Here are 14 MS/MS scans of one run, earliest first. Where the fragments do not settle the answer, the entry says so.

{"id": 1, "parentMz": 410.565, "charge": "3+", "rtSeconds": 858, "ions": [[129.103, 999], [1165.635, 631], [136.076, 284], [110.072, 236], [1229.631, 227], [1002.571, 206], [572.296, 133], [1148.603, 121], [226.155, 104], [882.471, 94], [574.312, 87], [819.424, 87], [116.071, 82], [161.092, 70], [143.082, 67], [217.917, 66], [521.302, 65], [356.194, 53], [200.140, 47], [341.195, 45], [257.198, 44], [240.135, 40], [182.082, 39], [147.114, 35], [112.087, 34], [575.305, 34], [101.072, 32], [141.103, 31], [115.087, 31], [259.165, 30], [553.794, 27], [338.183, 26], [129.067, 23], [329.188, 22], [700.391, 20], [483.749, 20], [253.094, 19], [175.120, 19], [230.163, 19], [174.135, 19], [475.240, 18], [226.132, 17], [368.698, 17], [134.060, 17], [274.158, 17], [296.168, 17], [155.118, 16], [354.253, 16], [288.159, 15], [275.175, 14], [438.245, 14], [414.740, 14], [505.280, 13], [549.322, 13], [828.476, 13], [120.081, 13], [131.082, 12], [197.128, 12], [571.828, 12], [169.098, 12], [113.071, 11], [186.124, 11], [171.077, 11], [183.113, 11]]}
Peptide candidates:
- STGGVKKPHRY, probability 99%
Ions assigned: H immonium = 110.07, R-NH3 immonium = 112.09, Y immonium = 136.08, a2 = 161.09, b2-H2O = 171.08, y1 = 182.08, y2 = 338.18, KKP internal = 354.25, y6 2+ = 414.74, b9-NH3 2+ = 438.25, y3 = 475.24, y9 2+ = 521.30, y10 2+ = 571.83, y4 = 572.30, y5 = 700.39, y6 = 828.48

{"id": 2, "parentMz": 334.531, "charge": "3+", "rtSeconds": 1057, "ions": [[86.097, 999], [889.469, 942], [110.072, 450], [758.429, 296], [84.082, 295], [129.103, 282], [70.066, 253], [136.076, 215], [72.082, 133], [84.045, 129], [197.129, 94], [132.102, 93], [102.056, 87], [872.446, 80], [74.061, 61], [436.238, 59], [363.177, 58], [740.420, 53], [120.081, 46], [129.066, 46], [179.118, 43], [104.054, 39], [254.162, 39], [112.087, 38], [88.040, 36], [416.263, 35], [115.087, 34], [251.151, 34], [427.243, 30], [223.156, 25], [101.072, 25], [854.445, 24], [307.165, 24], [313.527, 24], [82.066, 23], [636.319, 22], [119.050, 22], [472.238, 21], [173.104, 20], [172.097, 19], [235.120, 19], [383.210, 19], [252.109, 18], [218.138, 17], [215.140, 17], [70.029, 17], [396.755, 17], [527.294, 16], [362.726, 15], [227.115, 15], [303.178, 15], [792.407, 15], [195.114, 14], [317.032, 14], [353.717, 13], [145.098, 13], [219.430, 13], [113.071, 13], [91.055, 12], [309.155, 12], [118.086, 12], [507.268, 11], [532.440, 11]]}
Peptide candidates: none found

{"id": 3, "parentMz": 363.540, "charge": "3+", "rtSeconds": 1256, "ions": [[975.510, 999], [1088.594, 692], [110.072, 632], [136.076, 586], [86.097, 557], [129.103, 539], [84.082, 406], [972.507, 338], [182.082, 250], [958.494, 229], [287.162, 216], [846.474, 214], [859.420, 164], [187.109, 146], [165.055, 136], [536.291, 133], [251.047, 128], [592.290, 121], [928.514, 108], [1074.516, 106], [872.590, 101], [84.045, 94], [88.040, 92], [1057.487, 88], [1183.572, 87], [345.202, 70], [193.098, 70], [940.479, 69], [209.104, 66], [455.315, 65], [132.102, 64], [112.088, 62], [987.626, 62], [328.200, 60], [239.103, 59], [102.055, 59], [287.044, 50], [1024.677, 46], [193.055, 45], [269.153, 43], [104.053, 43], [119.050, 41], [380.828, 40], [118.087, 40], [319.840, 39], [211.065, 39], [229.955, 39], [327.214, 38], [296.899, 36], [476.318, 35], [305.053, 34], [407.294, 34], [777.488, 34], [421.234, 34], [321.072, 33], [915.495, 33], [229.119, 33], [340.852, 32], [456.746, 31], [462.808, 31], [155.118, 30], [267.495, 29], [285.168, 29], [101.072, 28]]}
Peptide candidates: not identified

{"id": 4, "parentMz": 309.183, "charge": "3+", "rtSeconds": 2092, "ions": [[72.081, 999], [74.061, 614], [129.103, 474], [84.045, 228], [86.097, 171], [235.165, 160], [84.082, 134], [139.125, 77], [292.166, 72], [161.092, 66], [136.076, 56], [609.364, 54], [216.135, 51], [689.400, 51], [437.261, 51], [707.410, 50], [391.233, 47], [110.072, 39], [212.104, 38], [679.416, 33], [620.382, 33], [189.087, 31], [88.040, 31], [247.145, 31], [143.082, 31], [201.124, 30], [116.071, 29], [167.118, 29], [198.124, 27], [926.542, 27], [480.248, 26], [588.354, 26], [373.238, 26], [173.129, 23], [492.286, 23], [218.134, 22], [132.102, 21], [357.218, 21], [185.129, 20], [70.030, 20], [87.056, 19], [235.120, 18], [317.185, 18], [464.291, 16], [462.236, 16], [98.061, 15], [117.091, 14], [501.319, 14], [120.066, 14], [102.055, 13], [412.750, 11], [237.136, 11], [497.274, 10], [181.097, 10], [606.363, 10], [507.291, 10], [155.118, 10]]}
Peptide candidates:
- TSKYKVTV, probability 85%
- another sequence or form, probability 15%
Ions assigned: V immonium = 72.08, a1 = 74.06, K-NH3 immonium = 84.08, Y immonium = 136.08, a2 = 161.09, b2 = 189.09, SK-H2O internal = 198.12, y2-H2O = 201.12, SK internal = 216.14, KY internal = 292.17, b3 = 317.19, YKV internal = 391.23, y7 2+ = 412.75, b4-H2O = 462.24, b4 = 480.25, YKVT internal = 492.29, y5 = 609.36, a6 = 679.42, b6-H2O = 689.40, b6 = 707.41

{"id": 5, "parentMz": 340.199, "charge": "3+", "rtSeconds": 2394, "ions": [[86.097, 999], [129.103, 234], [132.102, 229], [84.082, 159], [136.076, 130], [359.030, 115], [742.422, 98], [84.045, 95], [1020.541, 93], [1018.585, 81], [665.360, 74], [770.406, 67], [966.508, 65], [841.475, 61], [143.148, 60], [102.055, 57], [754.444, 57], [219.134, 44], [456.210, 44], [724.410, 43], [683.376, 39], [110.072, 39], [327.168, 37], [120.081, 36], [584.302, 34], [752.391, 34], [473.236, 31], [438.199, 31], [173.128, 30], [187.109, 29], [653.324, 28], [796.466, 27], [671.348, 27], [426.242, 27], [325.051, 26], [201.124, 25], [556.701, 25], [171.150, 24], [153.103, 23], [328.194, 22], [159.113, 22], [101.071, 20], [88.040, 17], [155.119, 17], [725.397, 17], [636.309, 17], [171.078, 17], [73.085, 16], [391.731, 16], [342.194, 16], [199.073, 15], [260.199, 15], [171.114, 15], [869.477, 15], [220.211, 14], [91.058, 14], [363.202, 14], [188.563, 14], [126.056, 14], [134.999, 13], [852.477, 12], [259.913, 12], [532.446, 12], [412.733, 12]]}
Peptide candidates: unidentified

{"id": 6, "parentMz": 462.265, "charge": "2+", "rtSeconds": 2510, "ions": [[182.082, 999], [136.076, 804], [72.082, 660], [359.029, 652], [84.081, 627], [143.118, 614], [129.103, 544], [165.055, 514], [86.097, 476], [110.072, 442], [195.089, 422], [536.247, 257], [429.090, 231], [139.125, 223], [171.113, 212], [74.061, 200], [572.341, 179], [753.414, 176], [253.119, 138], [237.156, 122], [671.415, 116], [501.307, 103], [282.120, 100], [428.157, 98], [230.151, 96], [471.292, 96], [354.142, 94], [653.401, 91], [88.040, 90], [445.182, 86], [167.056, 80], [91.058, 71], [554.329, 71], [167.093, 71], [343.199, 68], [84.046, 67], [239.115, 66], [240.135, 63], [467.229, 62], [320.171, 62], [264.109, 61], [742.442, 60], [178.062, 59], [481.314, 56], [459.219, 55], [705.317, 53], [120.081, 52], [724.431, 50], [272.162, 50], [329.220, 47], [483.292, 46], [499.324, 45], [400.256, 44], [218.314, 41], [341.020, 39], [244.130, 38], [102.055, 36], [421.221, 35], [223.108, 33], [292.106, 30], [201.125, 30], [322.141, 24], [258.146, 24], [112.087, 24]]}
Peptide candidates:
- AVTKVTAAY, probability 95%
Ions assigned: V immonium = 72.08, T immonium = 74.06, K-NH3 immonium = 84.08, Y immonium = 136.08, a2 = 143.12, b2 = 171.11, y1 = 182.08, TAA internal = 244.13, y2 = 253.12, b3 = 272.16, VTK internal = 329.22, VTAA internal = 343.20, b4 = 400.26, b5-H2O = 481.31, b5 = 499.32, b7-H2O = 653.40, b7 = 671.42, b8-H2O = 724.43, b8 = 742.44, y7 = 753.41

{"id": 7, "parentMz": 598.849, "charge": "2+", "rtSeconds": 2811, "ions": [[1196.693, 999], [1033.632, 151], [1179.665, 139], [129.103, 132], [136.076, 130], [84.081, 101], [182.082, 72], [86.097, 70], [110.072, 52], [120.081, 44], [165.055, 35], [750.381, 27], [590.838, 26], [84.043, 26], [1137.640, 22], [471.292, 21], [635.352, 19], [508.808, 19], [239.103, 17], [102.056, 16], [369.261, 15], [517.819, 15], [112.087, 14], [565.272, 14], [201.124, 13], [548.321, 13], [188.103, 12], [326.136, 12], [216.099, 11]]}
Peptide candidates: no reliable match

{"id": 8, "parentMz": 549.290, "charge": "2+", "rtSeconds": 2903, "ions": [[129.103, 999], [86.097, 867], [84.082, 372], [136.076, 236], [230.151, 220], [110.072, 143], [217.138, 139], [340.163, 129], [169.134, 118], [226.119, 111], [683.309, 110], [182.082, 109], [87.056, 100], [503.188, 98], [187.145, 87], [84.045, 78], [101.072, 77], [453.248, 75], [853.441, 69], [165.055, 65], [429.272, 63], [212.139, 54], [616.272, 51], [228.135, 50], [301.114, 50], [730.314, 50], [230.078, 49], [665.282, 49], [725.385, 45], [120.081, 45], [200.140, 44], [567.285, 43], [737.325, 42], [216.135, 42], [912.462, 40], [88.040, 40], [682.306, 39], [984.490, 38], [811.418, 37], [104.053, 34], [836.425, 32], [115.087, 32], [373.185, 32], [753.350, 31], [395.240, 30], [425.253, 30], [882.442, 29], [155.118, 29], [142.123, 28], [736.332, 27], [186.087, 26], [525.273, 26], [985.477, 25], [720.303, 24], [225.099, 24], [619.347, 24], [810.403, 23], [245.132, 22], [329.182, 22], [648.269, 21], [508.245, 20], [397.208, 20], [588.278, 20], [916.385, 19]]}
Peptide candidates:
- IMQSIQSKY, probability 95%
Ions assigned: Q-NH3 immonium = 84.05, K-NH3 immonium = 84.08, L/I immonium = 86.10, Q immonium = 101.07, M immonium = 104.05, Y immonium = 136.08, y1 = 182.08, a2 = 217.14, b2 = 245.13, QSI internal = 329.18, y3 = 397.21, y4-NH3 = 508.25, y4 = 525.27, y6 = 725.39, y7-NH3 = 836.43, y7 = 853.44, y8 = 984.49

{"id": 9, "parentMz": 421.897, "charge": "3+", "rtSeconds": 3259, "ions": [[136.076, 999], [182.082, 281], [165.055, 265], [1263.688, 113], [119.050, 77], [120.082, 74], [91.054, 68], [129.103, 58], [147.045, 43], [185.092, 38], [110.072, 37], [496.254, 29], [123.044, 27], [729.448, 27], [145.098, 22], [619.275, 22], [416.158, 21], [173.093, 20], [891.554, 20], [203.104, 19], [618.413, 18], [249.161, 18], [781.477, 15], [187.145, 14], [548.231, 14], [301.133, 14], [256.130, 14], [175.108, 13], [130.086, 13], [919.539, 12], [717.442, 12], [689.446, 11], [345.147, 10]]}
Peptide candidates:
- RFKTITTAYY, probability 60%
- another sequence or form, probability 40%
Ions assigned: F immonium = 120.08, Y immonium = 136.08, TA-CO internal = 145.10, TA internal = 173.09, TT-CO internal = 175.11, y1 = 182.08, TT-H2O internal = 185.09, TT internal = 203.10, y2 = 345.15, b6-H2O = 729.45, b8 = 919.54

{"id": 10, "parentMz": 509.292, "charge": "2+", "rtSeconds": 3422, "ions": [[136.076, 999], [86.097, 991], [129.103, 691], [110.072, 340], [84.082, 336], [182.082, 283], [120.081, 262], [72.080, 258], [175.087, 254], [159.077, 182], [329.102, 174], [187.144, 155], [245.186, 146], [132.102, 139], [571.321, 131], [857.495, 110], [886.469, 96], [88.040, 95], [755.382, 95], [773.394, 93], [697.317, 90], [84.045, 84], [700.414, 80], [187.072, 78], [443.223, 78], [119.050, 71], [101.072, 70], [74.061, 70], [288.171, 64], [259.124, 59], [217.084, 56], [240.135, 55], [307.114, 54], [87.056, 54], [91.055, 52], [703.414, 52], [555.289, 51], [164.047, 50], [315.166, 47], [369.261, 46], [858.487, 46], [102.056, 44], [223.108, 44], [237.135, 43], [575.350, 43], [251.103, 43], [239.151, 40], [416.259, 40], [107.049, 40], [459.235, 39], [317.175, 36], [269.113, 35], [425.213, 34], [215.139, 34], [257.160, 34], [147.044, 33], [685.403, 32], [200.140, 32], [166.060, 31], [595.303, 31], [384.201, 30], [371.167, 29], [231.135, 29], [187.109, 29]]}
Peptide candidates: none found

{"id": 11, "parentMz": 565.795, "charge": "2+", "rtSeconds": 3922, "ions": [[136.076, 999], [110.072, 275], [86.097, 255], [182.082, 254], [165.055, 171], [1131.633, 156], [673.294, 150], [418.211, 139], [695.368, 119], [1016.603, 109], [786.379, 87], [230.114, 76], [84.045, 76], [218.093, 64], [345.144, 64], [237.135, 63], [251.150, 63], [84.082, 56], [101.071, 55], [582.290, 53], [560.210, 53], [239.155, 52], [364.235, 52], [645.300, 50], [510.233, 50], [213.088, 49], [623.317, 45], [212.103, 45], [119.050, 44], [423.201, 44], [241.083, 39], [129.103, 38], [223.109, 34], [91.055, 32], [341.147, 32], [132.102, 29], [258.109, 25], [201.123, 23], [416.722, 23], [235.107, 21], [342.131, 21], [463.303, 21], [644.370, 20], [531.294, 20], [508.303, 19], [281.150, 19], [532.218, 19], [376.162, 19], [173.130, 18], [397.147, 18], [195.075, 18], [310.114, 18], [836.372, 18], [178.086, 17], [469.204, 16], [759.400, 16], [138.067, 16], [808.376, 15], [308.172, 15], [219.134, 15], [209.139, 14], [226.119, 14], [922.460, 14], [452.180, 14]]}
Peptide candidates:
- QETQLIHVY, probability 95%
Ions assigned: E-H2O immonium = 84.05, L/I immonium = 86.10, a1 = 101.07, H immonium = 110.07, Y immonium = 136.08, y1 = 182.08, HV-CO internal = 209.14, a2 = 230.11, HV internal = 237.14, b2-NH3 = 241.08, IH internal = 251.15, b2 = 258.11, y2 = 281.15, b3-H2O = 341.15, b3-NH3 = 342.13, LIH internal = 364.24, b7-H2O 2+ = 416.72, y3 = 418.21, LIHV internal = 463.30, b4-H2O = 469.20, y4 = 531.29, b5-H2O = 582.29, y5 = 644.37, b6-H2O = 695.37

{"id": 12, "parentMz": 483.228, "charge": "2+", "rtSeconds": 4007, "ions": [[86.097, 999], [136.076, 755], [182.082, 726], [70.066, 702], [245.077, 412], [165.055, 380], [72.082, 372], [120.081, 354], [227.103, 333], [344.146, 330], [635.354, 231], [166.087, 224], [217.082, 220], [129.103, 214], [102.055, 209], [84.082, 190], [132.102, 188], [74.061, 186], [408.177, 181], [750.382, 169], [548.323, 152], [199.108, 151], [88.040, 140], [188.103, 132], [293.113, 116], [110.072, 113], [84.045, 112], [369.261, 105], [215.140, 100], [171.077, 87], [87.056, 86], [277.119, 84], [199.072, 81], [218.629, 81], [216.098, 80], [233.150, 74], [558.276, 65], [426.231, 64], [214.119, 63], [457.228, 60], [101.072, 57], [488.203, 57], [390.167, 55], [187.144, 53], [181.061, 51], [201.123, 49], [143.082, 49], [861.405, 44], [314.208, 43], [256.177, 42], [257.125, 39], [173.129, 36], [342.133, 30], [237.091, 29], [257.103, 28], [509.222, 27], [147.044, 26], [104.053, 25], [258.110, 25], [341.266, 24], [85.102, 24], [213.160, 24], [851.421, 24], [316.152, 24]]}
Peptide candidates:
- DEVLTPEY, probability 80%
- another sequence or form, probability 20%
Ions assigned: P immonium = 70.07, V immonium = 72.08, T immonium = 74.06, E-H2O immonium = 84.05, L/I immonium = 86.10, a1 = 88.04, E immonium = 102.06, Y immonium = 136.08, y1 = 182.08, LT-CO internal = 187.14, TP internal = 199.11, VL internal = 213.16, LT internal = 215.14, a2 = 217.08, PE internal = 227.10, b2 = 245.08, y2-H2O = 293.11, VLT internal = 314.21, a3 = 316.15, b3 = 344.15, y3-H2O = 390.17, y3 = 408.18, b4 = 457.23, y4 = 509.22, b5 = 558.28

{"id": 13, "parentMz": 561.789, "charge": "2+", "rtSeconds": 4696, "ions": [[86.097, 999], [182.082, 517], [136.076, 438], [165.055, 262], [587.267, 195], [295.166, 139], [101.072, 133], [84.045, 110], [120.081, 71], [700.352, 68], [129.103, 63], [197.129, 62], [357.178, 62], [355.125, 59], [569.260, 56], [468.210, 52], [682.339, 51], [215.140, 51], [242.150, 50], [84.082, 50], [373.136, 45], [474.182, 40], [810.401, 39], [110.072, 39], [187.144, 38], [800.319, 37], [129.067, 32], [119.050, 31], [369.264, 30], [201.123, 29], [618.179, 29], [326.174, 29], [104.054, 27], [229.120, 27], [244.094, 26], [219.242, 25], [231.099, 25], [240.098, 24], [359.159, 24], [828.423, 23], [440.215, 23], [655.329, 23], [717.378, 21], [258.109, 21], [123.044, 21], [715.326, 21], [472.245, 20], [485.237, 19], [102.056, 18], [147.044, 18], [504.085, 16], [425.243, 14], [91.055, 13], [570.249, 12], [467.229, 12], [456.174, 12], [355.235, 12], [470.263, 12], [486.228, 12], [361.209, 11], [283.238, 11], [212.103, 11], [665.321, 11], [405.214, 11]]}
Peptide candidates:
- LTEQDLQLY, probability 95%
Ions assigned: E-H2O immonium = 84.05, L/I immonium = 86.10, Q immonium = 101.07, E immonium = 102.06, Y immonium = 136.08, y1 = 182.08, a2 = 187.14, b2-H2O = 197.13, DL-CO internal = 201.12, b2 = 215.14, DL internal = 229.12, TE internal = 231.10, EQ-H2O internal = 240.10, LQ internal = 242.15, QD internal = 244.09, EQ internal = 258.11, y2 = 295.17, b3-H2O = 326.17, EQD-H2O internal = 355.13, LQL internal = 355.24, QDL internal = 357.18, TEQ internal = 359.16, EQD internal = 373.14, y3-H2O = 405.21, DLQL internal = 470.26, b4 = 472.25, TEQD internal = 474.18, QDLQ internal = 485.24, b5-H2O = 569.26, b5-NH3 = 570.25, b5 = 587.27, b6-H2O = 682.34, b6 = 700.35, b7-H2O = 810.40

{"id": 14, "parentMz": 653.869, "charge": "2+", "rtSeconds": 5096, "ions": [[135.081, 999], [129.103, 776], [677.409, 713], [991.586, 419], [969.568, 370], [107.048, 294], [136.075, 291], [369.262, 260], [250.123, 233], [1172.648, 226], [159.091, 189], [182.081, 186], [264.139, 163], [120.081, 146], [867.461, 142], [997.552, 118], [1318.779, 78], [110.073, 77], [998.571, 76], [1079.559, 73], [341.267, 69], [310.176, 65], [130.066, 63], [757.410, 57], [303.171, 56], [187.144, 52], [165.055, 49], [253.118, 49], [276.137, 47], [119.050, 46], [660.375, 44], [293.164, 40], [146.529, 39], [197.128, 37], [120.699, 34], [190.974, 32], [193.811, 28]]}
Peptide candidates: no reliable match

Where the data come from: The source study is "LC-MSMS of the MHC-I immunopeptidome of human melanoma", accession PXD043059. Sample source (organism): Homo sapiens. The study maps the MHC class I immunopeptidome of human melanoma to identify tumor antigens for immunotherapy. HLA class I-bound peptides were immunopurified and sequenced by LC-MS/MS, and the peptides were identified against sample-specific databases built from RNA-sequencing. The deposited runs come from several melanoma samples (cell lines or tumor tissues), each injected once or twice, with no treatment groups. The sample: extract: MHC class I immunoprecipitated peptides. Which protease was used? None; the peptides were measured undigested. Which instrument? orbitrap.